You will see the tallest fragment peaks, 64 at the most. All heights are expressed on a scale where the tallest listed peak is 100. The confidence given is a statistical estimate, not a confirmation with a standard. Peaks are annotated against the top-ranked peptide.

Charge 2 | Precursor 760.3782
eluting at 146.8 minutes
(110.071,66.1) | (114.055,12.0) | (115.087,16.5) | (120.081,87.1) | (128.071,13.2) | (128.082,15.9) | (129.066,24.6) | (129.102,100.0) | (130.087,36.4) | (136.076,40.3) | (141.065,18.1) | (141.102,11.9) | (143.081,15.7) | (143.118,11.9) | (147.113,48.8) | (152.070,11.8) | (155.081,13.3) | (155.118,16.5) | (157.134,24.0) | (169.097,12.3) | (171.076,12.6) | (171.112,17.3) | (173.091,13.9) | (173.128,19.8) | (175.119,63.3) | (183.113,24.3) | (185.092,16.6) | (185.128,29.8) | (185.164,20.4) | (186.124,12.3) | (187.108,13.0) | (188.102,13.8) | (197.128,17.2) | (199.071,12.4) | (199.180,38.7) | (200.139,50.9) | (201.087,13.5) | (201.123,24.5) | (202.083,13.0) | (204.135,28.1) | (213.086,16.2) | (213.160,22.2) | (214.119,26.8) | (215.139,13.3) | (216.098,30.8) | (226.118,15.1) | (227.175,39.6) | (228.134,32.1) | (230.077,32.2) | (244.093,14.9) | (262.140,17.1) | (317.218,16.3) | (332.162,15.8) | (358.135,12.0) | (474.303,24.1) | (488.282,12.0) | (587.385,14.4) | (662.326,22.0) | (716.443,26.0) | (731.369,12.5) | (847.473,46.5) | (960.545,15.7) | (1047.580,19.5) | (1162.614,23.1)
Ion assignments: 175.12: y1, 202.08: a2, 230.08: b2, 358.14: b3, 474.30: y4, 587.39: y5, 716.44: y6, 847.47: y7, 960.55: y8, 1047.58: y9, 1162.61: y10
Match: NDQDSLMEISVLR (99%)
PTMs: none | Monoisotopic mass: 1518.7348 Da | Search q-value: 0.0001 | From protein: Avidin (LOC115491154, A0A674HBA6) | Residues: 107-119 | Taxon: Taeniopygia guttata | Observed mass: 1518.742 Da | Order taken from the database: N1-D2, S10-L12

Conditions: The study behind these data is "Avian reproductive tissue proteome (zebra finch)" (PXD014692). This sample is of Taeniopygia guttata origin. The protein sample was treated with trypsin for digestion. Data were collected with HCD fragmentation on Q Exactive.